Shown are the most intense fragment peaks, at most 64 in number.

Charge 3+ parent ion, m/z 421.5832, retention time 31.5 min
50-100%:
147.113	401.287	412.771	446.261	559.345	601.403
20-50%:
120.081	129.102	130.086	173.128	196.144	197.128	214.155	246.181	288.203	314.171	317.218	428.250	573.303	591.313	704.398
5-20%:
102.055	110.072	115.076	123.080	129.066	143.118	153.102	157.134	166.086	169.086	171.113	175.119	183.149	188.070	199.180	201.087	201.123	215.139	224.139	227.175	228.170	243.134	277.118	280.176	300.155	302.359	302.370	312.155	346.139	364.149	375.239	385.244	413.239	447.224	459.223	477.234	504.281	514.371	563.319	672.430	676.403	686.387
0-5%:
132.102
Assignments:
102.055,immonium E
120.081,immonium F
129.102,y1-H2O
130.086,y1-NH3
143.118,internal AV-CO
147.113,y1
171.113,internal AV
173.128,internal SL-CO
199.180,internal LI-CO
201.087,internal EA
201.123,internal SL
215.139,internal IE-CO
227.175,internal LI
228.170,b2
243.134,internal IE
246.181,y2
277.118,internal FE
280.176,y5++
300.155,internal EAV
314.171,internal IEA
317.218,y3
346.139,internal FES-H2O
364.149,internal FES
375.239,b3
413.239,internal IEAV
428.250,y4-H2O
446.261,y4
477.234,internal FESL
504.281,b4
559.345,y5
563.319,a5
573.303,b5-H2O
591.313,b5
672.430,y6
676.403,a6
686.387,b6-H2O
704.398,b6
Suggested sequence: KVFESLIEAVK - very strong, 99%
Modifications: none
Mass error: -0.3 ppm
Share of listed intensity explained: 64%
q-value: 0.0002
Precursor neutral mass: 1261.728 Da
Cleavage: one end was not made by the enzyme
Order not fixed by the main ion series: K1-V2

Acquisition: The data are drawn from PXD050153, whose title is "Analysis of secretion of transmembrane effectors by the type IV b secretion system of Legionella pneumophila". organism=Legionella pneumophila. The digesting enzyme was trypsin. Mass spectrometer: Q Exactive. Fragmentation method: HCD.